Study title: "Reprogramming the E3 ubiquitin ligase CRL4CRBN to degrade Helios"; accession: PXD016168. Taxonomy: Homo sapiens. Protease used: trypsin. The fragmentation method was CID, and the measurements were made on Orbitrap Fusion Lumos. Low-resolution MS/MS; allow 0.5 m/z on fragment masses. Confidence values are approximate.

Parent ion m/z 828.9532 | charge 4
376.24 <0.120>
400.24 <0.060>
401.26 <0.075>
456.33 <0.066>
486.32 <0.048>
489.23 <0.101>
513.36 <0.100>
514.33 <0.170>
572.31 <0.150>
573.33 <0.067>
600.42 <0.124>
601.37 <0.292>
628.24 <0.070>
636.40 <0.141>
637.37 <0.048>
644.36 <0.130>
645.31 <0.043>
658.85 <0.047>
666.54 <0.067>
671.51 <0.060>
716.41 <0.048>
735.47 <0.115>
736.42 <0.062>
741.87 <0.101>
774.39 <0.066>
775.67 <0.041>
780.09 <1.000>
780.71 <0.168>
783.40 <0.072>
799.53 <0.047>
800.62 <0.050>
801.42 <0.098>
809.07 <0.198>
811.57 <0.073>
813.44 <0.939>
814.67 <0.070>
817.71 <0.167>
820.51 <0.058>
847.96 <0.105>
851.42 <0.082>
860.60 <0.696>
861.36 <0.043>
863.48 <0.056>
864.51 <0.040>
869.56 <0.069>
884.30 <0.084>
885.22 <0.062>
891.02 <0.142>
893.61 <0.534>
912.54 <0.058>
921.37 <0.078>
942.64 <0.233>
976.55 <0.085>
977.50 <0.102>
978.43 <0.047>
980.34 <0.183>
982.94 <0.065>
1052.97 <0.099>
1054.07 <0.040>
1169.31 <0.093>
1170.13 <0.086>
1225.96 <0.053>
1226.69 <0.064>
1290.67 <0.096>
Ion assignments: y1 at 376.24, y3 at 636.40, y4 at 735.47, y5 at 863.48, y6 at 976.55, y10++ at 716.41, b4 at 644.36, b9 at 1226.69, b19++ at 1169.31, b20+++ at 817.71, b21+++ at 860.60, b22+++ at 893.61, y2 or y6++ at 489.23, y3 iso1 at 637.37, b4 iso1 at 645.31, y4 iso1 at 736.42
Proposed sequence: (+229.16)-EVADEVTRPRPSGEEVLQDIQVM(+15.99)LK(+229.16) (very high, 99%)
PTMs: a TMT 6/10/11-plex tag on the N-terminus, oxidation on M23 and a TMT 6/10/11-plex tag on K25
Chemical formula: C137[13C]8H244N36[15N]2O47S
Calculated mass: 3311.7801 Da
Intensity explained: 29%
Bond coverage: 8 of 24
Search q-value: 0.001
Source protein: DNA replication licensing factor MCM5 (MCM5, P33992)
Position in protein: 105-129